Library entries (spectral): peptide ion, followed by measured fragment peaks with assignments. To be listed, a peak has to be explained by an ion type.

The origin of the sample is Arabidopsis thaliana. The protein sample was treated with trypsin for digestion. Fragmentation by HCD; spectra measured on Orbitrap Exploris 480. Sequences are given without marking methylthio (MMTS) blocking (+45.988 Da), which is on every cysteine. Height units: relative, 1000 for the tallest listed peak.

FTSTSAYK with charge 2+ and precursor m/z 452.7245
120.0811 -- 1000 "imm(F)";
129.1026 -- 71 "y1-H2O";
130.0867 -- 54 "y1-NH3";
136.0762 -- 48 "imm(Y)";
147.1133 -- 81 "y1";
159.0769 -- 35 "internal-SA";
161.0927 -- 12 "internal-TS-CO";
171.0769 -- 36 "internal-TS-H2O";
189.0876 -- 111 "internal-TS";
221.1293 -- 328 "a2";
231.1137 -- 50 "b2-H2O";
242.1145 -- 20 "internal-TSA-H2O";
249.1243 -- 91 "b2";
258.1088 -- 46 "internal-STS-H2O";
260.1248 -- 14 "internal-TSA";
276.1191 -- 11 "internal-STS";
292.1668 -- 21 "y2-H2O";
310.1771 -- 134 "y2";
318.1456 -- 10 "b3-H2O";
322.1413 -- 12 "internal-SAY";
347.1572 -- 47 "internal-STSA";
381.2139 -- 54 "y3";
443.7209 -- 10 "precursor-H2O++";
468.2464 -- 77 "y4";
569.2944 -- 64 "y5";
638.3157 -- 28 "y6-H2O";
656.3270 -- 467 "y6";
739.3642 -- 35 "y7-H2O";
757.3749 -- 288 "y7"
Certainty: high, 99%

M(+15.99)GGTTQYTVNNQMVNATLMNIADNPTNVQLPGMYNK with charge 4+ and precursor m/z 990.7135
129.1027 -- 89 "y1-H2O";
130.0868 -- 49 "y1-NH3";
136.0762 -- 188 "imm(Y)";
147.1130 -- 84 "y1";
216.0985 -- 55 "internal-GGT";
261.1569 -- 130 "y2";
286.1214 -- 53 "internal-PGM";
313.1527 -- 51 "internal-NPT";
345.1237 -- 61 "b4-H2O";
355.1721 -- 52 "y6++";
359.1775 -- 62 "internal-QMV";
363.1346 -- 57 "b4";
412.2207 -- 58 "internal-PTNV";
414.2014 -- 47 "internal-NIAD";
424.2202 -- 119 "y3";
574.2312 -- 65 "b6-H2O";
592.2469 -- 134 "b6";
612.2798 -- 48 "y5";
653.3615 -- 47 "internal-PTNVQL";
681.3480 -- 78 "y12++";
692.3131 -- 88 "y6-NH3";
709.3356 -- 1000 "y6";
755.2963 -- 127 "b7";
822.4221 -- 280 "y7";
838.3423 -- 59 "b8-H2O";
856.3612 -- 78 "b8";
933.4570 -- 99 "y8-NH3";
937.4152 -- 87 "b9-H2O";
938.4174 -- 96 "b9-H2O iso1";
950.4819 -- 177 "y8";
955.4238 -- 103 "b9";
1049.5537 -- 63 "y9";
1163.5911 -- 97 "y10";
1311.5681 -- 68 "b12";
1312.5658 -- 81 "b12 iso1";
1361.6913 -- 126 "y12";
1442.6128 -- 46 "b13";
1475.7516 -- 48 "y13";
1590.7531 -- 46 "y14";
1661.8004 -- 46 "y15"
Certainty: high, 99%

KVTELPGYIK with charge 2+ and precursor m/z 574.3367
129.1027 -- 1000 "y1-H2O";
130.0867 -- 149 "y1-NH3";
136.0762 -- 133 "imm(Y)";
147.1133 -- 256 "y1";
200.1758 -- 53 "a2";
210.1596 -- 39 "b2-H2O";
211.1438 -- 52 "b2-NH3";
228.1712 -- 72 "b2";
260.1977 -- 70 "y2";
318.1461 -- 93 "internal-PGY";
344.1805 -- 35 "internal-TEL";
431.2310 -- 91 "internal-LPGY";
480.2823 -- 31 "y4";
565.8330 -- 28 "precursor-NH3++";
571.3440 -- 33 "b5";
577.3361 -- 485 "y5";
690.4230 -- 107 "y6";
725.4176 -- 47 "b7";
819.4585 -- 72 "y7";
888.4858 -- 118 "b8";
920.5116 -- 485 "y8";
1001.5617 -- 56 "b9";
1019.5784 -- 155 "y9"
Certainty: fairly high, 90%